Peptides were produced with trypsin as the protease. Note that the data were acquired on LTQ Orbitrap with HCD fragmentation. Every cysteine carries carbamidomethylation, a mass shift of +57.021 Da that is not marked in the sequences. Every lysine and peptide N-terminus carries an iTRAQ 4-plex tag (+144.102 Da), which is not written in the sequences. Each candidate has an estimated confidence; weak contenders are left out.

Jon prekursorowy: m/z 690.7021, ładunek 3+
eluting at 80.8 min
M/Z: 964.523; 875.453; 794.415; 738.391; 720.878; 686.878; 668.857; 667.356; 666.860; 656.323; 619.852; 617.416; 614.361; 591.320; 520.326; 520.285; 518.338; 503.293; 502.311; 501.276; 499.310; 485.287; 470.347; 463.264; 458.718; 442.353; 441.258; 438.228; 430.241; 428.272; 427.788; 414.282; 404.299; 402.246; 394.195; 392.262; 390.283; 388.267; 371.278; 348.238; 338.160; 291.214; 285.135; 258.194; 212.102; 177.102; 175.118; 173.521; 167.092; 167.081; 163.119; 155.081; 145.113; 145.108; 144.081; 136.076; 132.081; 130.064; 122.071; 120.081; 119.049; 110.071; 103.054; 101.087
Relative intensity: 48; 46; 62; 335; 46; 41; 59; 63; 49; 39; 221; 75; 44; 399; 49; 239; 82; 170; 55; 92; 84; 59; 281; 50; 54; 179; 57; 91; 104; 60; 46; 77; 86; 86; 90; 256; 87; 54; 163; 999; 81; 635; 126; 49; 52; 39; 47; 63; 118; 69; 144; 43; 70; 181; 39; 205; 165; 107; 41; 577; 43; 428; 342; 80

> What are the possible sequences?
LLVFSTDAGFHFAGDGK [confident]

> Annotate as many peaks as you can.
y1	291.214
y2	348.238
y3	463.264
y4	520.285
y5	591.320
y6	738.391
y7	875.453
y7^2+	438.228
b1	258.194
b2	371.278
b3	470.347
b4	617.416
b11^2+	666.860
a3	442.353
internal FH	285.135
imm(H)	110.071
imm(F)	120.081
intact tag	145.108
b11^2+ 13C	667.356